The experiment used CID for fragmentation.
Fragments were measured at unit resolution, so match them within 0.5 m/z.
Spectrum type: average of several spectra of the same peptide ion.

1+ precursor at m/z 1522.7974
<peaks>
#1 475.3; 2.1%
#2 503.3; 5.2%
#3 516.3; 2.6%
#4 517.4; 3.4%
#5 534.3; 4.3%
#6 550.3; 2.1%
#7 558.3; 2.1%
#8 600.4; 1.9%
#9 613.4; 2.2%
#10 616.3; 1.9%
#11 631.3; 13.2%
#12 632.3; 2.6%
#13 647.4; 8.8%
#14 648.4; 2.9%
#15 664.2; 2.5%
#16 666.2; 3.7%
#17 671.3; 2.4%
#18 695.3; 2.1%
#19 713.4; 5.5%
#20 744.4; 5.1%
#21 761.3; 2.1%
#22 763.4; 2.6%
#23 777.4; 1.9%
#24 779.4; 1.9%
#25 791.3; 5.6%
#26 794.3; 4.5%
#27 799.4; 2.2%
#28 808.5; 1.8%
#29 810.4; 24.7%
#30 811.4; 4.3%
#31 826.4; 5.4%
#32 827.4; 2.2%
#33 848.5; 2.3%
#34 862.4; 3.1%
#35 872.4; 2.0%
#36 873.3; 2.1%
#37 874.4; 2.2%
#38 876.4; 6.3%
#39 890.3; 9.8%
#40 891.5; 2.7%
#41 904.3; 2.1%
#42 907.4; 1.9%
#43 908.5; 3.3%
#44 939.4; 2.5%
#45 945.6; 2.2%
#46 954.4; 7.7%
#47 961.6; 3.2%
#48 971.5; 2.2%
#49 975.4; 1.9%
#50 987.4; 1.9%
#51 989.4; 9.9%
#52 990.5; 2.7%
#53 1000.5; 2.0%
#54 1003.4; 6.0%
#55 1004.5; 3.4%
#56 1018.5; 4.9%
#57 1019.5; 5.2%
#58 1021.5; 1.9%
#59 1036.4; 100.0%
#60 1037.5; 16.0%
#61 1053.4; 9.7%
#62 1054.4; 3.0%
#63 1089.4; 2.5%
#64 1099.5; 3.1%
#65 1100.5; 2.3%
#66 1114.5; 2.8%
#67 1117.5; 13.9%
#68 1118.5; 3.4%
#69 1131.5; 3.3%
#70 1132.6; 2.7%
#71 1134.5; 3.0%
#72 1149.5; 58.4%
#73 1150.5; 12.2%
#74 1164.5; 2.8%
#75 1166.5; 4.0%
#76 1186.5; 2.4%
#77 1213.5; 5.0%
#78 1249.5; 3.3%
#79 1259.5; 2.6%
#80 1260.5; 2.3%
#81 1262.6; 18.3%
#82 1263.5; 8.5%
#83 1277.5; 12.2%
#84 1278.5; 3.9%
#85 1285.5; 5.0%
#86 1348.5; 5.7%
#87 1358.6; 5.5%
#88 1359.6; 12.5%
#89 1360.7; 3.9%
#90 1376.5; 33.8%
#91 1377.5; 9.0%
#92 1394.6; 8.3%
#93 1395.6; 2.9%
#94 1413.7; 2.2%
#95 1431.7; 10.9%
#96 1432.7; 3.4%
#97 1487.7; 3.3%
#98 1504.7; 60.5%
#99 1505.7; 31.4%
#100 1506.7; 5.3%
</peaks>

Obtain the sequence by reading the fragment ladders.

With a charge of 1+, the precursor at m/z 1522.7974 amounts to 1521.790 Da as a neutral molecule.

Stepping through the y ions from the C-terminus, beginning from water plus a proton (19.018):
y 647.4: +628.4 = a gap of unknown composition
y 810.4: +163.0 = Y
y 1036.4: +226.0 = possibly E + P, or L/I + L/I
y 1149.5: +113.1 = L/I
y 1262.6: +113.1 = L/I
y 1359.6: +97.0 = P
Beyond the last y ion, up to the whole peptide (MH+): 163.2 = Y

With a proton (1.007) as the starting point, the b ladder from the N-terminus reads:
b 989.4: +988.4 = a gap of unknown composition
b 1117.5: +128.1 = K/Q
b 1277.5: +160.0 = possibly C + G
b 1376.5: +99.0 = V
From the last b ion to the whole peptide (MH+, less water): 128.3 = K/Q

b 989.4 plus y 647.4 differs from the neutral mass plus two protons by 113.0 = L/I

These singly charged ions give only part of the sequence: YPLL[226.0]YL(K/Q)[160.0]V(K/Q). L = Leu or Ile.

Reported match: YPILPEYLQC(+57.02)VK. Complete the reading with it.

226.0: PE, 226.095 by calculation
160.0: C(+57.02), 160.031 by calculation
Whole peptide: calculated 1521.790 Da, measured 1521.790.

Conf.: 99%
Ions assigned:
1036.4 → y8
1504.7 → p-H2O
1149.5 → y9
1376.5 → b11
810.4 → y6
1262.6 → y10
1037.5 → y8 isotope
1117.5 → b9
1359.6 → y11
1277.5 → b10
1150.5 → y9 isotope
989.4 → b8
1377.5 → b11 isotope
647.4 → y5
1263.5 → y10 isotope
811.4 → y6 isotope
1278.5 → b10 isotope
1360.7 → y11 isotope
1118.5 → b9 isotope
648.4 → y5 isotope
990.5 → b8 isotope